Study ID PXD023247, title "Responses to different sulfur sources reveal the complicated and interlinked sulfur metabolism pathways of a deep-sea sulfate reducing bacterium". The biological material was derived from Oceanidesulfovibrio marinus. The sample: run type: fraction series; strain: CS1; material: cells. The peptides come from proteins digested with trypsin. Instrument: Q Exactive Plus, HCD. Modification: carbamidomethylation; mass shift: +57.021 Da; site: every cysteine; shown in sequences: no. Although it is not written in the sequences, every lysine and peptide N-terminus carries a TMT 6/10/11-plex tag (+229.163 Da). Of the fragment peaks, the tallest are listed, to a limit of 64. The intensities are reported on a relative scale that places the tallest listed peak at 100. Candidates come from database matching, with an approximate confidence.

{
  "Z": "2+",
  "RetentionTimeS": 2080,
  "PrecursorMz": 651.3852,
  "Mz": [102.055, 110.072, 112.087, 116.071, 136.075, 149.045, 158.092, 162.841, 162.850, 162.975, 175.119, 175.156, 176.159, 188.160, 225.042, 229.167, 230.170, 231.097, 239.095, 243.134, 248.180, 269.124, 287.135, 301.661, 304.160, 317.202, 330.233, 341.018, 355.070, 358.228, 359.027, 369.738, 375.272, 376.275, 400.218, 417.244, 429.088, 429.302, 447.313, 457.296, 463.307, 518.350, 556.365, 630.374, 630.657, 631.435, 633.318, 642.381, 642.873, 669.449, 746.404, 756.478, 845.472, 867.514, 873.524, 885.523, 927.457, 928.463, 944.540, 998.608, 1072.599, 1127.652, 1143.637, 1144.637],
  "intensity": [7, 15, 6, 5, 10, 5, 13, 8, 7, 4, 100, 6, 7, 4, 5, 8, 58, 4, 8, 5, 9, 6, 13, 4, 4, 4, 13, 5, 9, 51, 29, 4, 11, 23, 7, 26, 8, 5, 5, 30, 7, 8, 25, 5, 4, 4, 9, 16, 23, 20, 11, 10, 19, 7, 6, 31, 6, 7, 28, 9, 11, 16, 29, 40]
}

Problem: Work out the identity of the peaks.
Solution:
- y1, 175.119
- y2, 304.160
- y3, 417.244
- y5, 633.318
- y6, 746.404
- y7, 845.472
- y8, 944.540
- b1, 358.228
- b2, 457.296
- b3, 556.365
- b4, 669.449
- b5, 756.478
- b6, 885.523
- b7, 998.608
- b8, 1127.652
- y1-NH3, 158.092
- y2-NH3, 287.135
- y3-NH3, 400.218
- b6-H2O, 867.514
- a1, 330.233
- a2, 429.302
- precursor-H2O^2+, 642.381
- precursor-NH3^2+, 642.873
- int. EL, 243.134
- imm. E, 102.055
- imm. R-NH3, 112.087
- tag ion, 230.170

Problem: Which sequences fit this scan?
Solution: QVVLSELER, very strong, 99%

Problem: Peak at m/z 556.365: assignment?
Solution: m/z 556.365 is identified as b3, representing the first 3 residues (QVV), charge 1+.